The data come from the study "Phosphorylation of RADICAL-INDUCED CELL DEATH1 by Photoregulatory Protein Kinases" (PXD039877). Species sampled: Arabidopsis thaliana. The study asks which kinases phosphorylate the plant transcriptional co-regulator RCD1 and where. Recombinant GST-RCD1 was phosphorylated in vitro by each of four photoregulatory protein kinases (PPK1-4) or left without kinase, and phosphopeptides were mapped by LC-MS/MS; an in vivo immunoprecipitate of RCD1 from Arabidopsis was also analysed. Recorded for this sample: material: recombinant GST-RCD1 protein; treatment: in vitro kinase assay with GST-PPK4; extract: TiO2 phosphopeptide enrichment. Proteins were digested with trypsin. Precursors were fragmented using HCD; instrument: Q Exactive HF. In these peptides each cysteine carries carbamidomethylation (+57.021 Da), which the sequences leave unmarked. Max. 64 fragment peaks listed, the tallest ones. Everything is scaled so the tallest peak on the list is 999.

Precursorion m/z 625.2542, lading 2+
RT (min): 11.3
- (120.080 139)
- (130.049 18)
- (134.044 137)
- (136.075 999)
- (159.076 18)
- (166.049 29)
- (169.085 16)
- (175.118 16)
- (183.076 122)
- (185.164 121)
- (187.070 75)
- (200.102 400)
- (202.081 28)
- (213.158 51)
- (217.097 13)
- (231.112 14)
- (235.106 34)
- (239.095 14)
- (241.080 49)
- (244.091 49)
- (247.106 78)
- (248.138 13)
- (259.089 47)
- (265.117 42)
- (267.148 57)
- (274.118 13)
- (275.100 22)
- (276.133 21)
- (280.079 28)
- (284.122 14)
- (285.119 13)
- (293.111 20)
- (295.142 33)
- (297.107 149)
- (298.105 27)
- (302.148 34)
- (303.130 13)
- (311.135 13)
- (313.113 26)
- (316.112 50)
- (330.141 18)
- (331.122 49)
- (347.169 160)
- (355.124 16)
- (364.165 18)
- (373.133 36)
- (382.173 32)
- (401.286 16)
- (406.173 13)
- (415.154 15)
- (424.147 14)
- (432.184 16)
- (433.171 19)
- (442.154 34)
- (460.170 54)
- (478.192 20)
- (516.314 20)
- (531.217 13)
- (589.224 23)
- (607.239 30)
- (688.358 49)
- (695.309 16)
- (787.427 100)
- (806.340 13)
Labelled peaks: 134.044: y1+ +D, 297.107: y2+ +Y, 200.102: b2+ +AQ, 347.169: b3+ +F, 695.309: b7+, 183.076: b2-NH3+, 330.141: b3-NH3+, 806.340: b8-H2O+, 159.076: GE-CO internal, 187.070: GE internal, 202.081: SGG internal, 217.097: FS-H2O internal, 235.106: FS internal, 241.080: EE-H2O internal, 244.091: GGE internal, 248.138: QF-CO internal, 259.089: EE internal, 265.117: EY-CO internal, 267.148: FF-CO internal, 275.100: EY-H2O internal, 276.133: QF internal, 293.111: EY internal, 295.142: FF internal, 316.112: GEE internal, 331.122: SGGE internal, 364.165: FFS-H2O internal, 373.133: GGEE internal, 382.173: FFS internal, 120.080: F immonium, 136.075: Y immonium
Sequence: AQFFSGGEEYD - firm
Mods: none; Theoretical neutral mass: 1248.4935 Da; Error: +0.3 ppm; Explained intensity: 74%; Precursor neutral mass: 1248.494 Da; Residues whose order the peaks leave open: A1-Q2, F4-G7